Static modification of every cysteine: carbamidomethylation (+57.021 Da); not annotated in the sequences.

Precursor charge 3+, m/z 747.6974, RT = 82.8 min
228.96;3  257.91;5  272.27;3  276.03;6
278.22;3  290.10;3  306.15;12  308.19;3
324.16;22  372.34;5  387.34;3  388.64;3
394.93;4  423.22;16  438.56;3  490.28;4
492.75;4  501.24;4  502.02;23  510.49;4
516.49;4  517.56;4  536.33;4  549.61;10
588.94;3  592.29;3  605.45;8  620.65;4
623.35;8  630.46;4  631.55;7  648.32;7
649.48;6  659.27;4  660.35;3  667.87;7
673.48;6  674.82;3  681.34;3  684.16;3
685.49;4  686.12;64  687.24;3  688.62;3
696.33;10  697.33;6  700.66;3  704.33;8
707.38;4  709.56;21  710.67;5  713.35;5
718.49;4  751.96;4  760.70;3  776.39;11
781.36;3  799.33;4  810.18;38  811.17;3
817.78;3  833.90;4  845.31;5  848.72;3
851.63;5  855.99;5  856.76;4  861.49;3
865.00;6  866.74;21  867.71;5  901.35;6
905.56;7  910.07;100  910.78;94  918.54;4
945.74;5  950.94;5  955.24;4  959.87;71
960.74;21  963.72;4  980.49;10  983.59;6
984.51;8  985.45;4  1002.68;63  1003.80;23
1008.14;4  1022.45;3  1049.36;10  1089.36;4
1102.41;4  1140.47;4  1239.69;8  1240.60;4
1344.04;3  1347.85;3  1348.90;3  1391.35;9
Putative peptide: DAHVSIVEECVPEKVSGEEK
Posterior probability: 0.99
Competing matches: n/a
Modified residues: only the fixed ones; Calculated monoisotopic mass: 2240.0631 Da; Precursor error: +3.3 ppm; Cleavages seen: 14 of 19; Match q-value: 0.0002; Protein: Microtubule-associated protein (MAP2, F1MEW3); Measured neutral mass: 2240.070 Da
Fragment ions: b(3)-H2O at 306.15 | b(3) at 324.16 | b(4) at 423.22 | y(9)++ at 502.02 | b(6)-H2O at 605.45 | b(6) at 623.35 | y(6) at 648.32 | y(18)+++ at 686.12 | y(12)++ at 696.33 | b(7)-H2O at 704.33 | y(19)+++ at 709.56 | y(7) at 776.39 | y(14)++ at 810.18 | y(15)++ at 866.74 | y(8) at 905.56 | y(16)++ at 910.07 | y(17)++ at 959.87 | b(9) at 980.49 | b(18)++ at 983.59 | y(9)-H2O at 984.51 | y(9)-H2O isotope at 985.45 | y(9) at 1002.68 | y(9) isotope at 1003.80 | b(10) at 1140.47 | b(11) at 1239.69 | b(11) isotope at 1240.60

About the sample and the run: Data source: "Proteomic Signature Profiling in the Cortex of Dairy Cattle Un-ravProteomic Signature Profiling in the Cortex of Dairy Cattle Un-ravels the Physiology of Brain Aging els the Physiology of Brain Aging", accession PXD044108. The analysed material came from Bos taurus. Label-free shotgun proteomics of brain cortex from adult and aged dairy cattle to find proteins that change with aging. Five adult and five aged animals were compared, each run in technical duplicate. Proteolysis: trypsin. MS/MS on LTQ Orbitrap, fragmentation by CID. The fragment scans are low resolution (about ±0.5 m/z).